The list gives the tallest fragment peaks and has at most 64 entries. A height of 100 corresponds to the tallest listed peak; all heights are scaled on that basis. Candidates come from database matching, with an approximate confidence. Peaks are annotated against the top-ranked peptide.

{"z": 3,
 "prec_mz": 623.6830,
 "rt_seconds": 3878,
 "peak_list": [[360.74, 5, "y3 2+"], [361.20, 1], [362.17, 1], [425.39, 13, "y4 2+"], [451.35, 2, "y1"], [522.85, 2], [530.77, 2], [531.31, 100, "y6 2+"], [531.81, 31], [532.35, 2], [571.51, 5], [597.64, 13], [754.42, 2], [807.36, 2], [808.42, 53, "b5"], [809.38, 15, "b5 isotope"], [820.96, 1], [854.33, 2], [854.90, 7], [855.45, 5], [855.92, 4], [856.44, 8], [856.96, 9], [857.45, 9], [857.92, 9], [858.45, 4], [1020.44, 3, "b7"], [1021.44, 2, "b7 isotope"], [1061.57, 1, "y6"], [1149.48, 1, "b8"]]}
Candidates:
- [TMTpro]-GPSFDPDELRK[TMTpro] | 0.99
Modifications: a TMTpro tag on the N-terminus and a TMTpro tag on K11 | Elemental formula: C71[13C]14H135N17[15N]4O25 | Theoretical neutral mass: 1868.0289 Da | Backbone bonds with an ion: 4 of 10 | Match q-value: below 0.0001 | From protein: Polymerase nucleotidyl transferase domain-containing protein (KY5_1927c, A0A291Q626) | Taxon: Streptomyces formicae | Precursor neutral mass: 1868.027 Da | Order taken from the database: G1-D5, P6-D7, L9-R10

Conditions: Sampled organism(s): Streptomyces formicae. Conditions of this sample: material: whole-cell biomass; medium: SFM agar; time: 5 days growth. Enzyme: trypsin. MS2 spectra: CID, acquired on Orbitrap Eclipse. Fragments were measured at unit resolution, so match them within 0.5 m/z.